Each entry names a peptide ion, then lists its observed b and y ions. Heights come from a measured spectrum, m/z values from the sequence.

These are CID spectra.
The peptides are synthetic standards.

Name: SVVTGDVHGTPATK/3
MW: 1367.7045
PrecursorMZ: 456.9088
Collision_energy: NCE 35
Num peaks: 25
147.113 1 y1
160.102 5 y3^2+
187.108 100 b2
208.629 1 y4^2+
248.160 1 y2
286.176 23 b3
356.193 2 y7^2+
387.224 14 b4
398.203 1 b8^2+
405.727 39 y8^2+
416.250 1 y4
426.714 1 b9^2+
444.245 1 b5
463.241 1 y9^2+
491.751 69 y10^2+
517.298 1 y5
559.272 7 b6
561.283 1 b12^2+
574.320 3 y6
611.807 1 b13^2+
658.341 1 b7
711.378 2 y7
810.447 1 y8
953.469 1 b10
982.495 1 y10

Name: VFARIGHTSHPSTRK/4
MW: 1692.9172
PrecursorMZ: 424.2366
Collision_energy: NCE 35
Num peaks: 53
147.113 1 y1
152.111 1 y2^2+
164.436 1 y4^3+
196.787 1 y5^3+
237.645 1 b4^2+
242.473 1 y6^3+
246.150 1 y4^2+
247.144 4 b2
261.154 1 b7^3+
271.484 1 y7^3+
294.677 31 y5^2+
294.836 31 b8^3+
303.214 1 y2
305.167 1 y8^3+
318.181 1 b3
322.698 1 b6^2+
323.847 1 b9^3+
350.853 1 y9^3+
363.206 3 y6^2+
369.533 4 b10^3+
369.860 4 y10^3+
391.227 3 b7^2+
401.884 1 b11^3+
404.262 4 y3
406.722 1 y7^2+
407.555 2 y11^3+
430.895 2 b12^3+
441.751 1 b8^2+
457.246 6 y8^2+
464.577 3 b13^3+
474.282 1 b4
483.267 100 y13^3+
485.267 2 b9^2+
491.294 3 y4
516.611 5 b14^3+
525.776 8 y9^2+
532.290 91 y14^3+
553.796 15 b10^2+
554.286 12 y10^2+
587.366 1 b5
588.346 5 y5
602.323 1 b11^2+
610.828 1 y11^2+
644.388 1 b6
688.879 1 y12^2+
696.363 1 b13^2+
724.397 1 y13^2+
725.405 1 y6
781.447 1 b7
812.437 1 y7
882.494 1 b8
913.485 1 y8
969.526 1 b9

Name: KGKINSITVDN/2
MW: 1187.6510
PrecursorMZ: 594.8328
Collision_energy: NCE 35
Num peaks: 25
186.124 1 b2
248.088 12 y2
271.176 1 b5^2+
314.219 2 b3
347.156 3 y3
371.235 1 b7^2+
421.758 2 b8^2+
427.303 3 b4
448.204 13 y4
471.293 11 b9^2+
502.275 1 y9^2+
528.806 100 b10^2+
530.785 1 y10^2+
541.346 6 b5
561.288 1 y5
628.378 2 b6
648.320 1 y6
741.462 33 b7
762.363 1 y7
842.509 16 b8
875.447 1 y8
941.578 30 b9
1003.542 1 y9
1056.605 7 b10
1060.563 6 y10

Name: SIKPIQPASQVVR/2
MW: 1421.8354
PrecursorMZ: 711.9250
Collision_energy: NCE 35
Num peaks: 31
201.123 1 b2
274.187 1 y2
329.218 1 b3
330.195 1 y6^2+
334.211 1 b6^2+
373.256 1 y3
418.255 1 b8^2+
426.271 1 b4
442.751 1 y8^2+
499.293 1 y9^2+
501.314 1 y4
539.355 2 b5
547.819 11 y10^2+
575.335 1 b11^2+
588.346 1 y5
611.867 51 y11^2+
624.869 1 b12^2+
659.383 1 y6
667.414 9 b6
668.409 2 y12^2+
756.436 33 y7
764.466 1 b7
835.504 1 b8
884.495 10 y8
922.536 1 b9
997.579 3 y9
1050.594 1 b10
1094.632 100 y10
1149.663 1 b11
1222.727 1 y11
1248.731 1 b12

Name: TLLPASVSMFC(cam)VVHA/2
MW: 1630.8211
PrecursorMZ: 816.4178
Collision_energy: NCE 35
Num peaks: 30
227.114 1 y2
326.182 2 y3
328.223 3 b3
425.251 5 y4
425.276 5 b4
432.199 1 y7^2+
496.313 2 b5
568.765 1 y10^2+
583.345 3 b6
585.281 6 y5
604.284 1 y11^2+
652.810 100 y12^2+
682.413 6 b7
709.352 29 y13^2+
732.350 10 y6
765.894 1 y14^2+
769.445 3 b8
771.894 4 b14^2+
863.390 6 y7
900.486 3 b9
950.422 21 y8
1047.554 3 b10
1049.491 6 y9
1136.523 6 y10
1207.560 9 y11
1207.585 9 b11
1304.613 35 y12
1306.653 4 b12
1405.722 3 b13
1417.697 2 y13

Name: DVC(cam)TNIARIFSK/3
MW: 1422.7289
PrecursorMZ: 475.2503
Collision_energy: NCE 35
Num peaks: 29
147.113 1 y1
191.110 1 y3^2+
215.103 26 b2
234.145 1 y2
247.652 1 y4^2+
325.703 1 y5^2+
361.221 3 y6^2+
375.133 8 b3
381.213 1 y3
417.763 1 y7^2+
476.181 1 b4
494.297 1 y4
522.269 1 b9^2+
525.309 69 y9^2+
590.224 1 b5
595.803 1 b10^2+
605.324 100 y10^2+
639.319 1 b11^2+
650.398 1 y5
654.858 1 y11^2+
703.308 1 b6
721.436 1 y6
774.345 1 b7
834.520 1 y7
930.446 1 b8
948.562 1 y8
1043.530 1 b9
1049.610 1 y9
1190.599 1 b10

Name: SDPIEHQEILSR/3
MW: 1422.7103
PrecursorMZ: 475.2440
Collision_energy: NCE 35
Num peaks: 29
175.119 3 y1
188.121 1 y3^2+
203.066 10 b2
244.663 1 y4^2+
262.151 1 y2
300.119 1 b3
309.184 1 y5^2+
340.156 1 b6^2+
373.214 1 y6^2+
375.235 2 y3
404.185 1 b7^2+
413.203 1 b4
441.743 2 y7^2+
468.707 4 b8^2+
488.319 1 y4
506.265 3 y8^2+
525.249 3 b9^2+
542.246 1 b5
562.807 2 y9^2+
581.791 1 b10^2+
611.333 100 y10^2+
617.362 1 y5
625.307 1 b11^2+
668.846 1 y11^2+
679.305 1 b6
745.420 1 y6
882.479 1 y7
936.406 1 b8
1011.522 1 y8

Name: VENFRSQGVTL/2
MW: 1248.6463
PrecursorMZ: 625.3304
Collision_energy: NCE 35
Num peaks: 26
229.118 5 b2
233.150 43 y2
332.218 1 y3
343.161 3 b3
367.185 1 b6^2+
389.239 3 y4
431.214 1 b7^2+
454.253 1 y8^2+
459.725 3 b8^2+
490.230 2 b4
509.259 22 b9^2+
511.275 9 y9^2+
517.298 2 y5
559.783 74 b10^2+
575.796 3 y10^2+
604.330 6 y6
646.331 11 b5
733.363 4 b6
760.431 8 y7
861.421 23 b7
907.500 4 y8
918.443 7 b8
1017.511 100 b9
1021.543 13 y9
1118.559 2 b10
1150.585 1 y10

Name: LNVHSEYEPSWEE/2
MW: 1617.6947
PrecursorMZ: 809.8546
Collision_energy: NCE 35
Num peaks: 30
228.134 1 b2
277.103 2 y2
327.203 1 b3
422.203 1 b7^2+
463.182 4 y3
464.262 3 b4
535.251 1 b9^2+
550.214 1 y4
551.294 1 b5
578.767 1 b10^2+
646.757 2 y10^2+
647.267 75 y5
671.807 9 b11^2+
680.336 5 b6
696.291 1 y11^2+
736.328 52 b12^2+
753.313 1 y12^2+
776.310 7 y6
843.400 12 b7
939.373 3 y7
972.442 100 b8
1068.416 1 y8
1069.495 3 b9
1155.448 2 y9
1156.527 8 b10
1292.507 1 y10
1342.606 18 b11
1391.575 1 y11
1471.649 1 b12
1505.618 1 y12

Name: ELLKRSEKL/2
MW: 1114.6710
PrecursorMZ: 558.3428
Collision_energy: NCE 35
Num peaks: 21
243.134 5 b2
260.197 5 y2
316.690 1 y5^2+
356.218 1 b3
364.227 1 b6^2+
380.737 3 y6^2+
389.239 1 y3
428.748 9 b7^2+
437.279 16 y7^2+
476.271 3 y4
484.313 25 b4
492.795 100 b8^2+
493.821 16 y8^2+
632.373 9 y5
640.414 2 b5
727.446 1 b6
760.468 10 y6
856.489 10 b7
873.552 8 y7
984.584 1 b8
986.636 1 y8

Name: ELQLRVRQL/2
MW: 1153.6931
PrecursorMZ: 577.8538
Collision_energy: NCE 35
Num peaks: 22
243.134 8 b2
258.169 1 y4^2+
260.160 3 y2
336.219 3 y5^2+
370.227 2 b6^2+
371.193 5 b3
392.761 4 y6^2+
416.262 14 y3
448.277 61 b7^2+
456.791 22 y7^2+
484.277 2 b4
512.307 64 b8^2+
513.333 100 y8^2+
515.330 25 y4
640.378 10 b5
671.431 1 y5
739.446 5 b6
784.515 1 y6
895.547 20 b7
912.574 1 y7
1023.606 1 b8
1025.658 1 y8